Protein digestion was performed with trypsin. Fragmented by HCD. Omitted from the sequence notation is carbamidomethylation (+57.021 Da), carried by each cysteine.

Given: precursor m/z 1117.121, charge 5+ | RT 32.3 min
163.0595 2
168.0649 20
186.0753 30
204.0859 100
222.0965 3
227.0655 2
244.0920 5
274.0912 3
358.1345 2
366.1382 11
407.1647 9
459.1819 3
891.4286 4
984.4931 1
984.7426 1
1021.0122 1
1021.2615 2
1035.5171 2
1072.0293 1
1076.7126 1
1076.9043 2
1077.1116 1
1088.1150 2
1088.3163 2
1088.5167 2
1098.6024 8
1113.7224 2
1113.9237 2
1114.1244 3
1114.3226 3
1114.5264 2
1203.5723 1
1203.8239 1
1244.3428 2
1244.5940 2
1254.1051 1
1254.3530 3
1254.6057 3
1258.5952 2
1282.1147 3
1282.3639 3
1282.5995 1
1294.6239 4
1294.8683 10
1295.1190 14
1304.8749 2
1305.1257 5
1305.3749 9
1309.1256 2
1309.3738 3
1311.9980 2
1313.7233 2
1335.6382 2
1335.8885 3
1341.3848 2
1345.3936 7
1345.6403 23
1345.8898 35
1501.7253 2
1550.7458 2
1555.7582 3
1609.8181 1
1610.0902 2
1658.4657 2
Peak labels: -
Possible identities: unknown
Precursor neutral mass: 5580.569 Da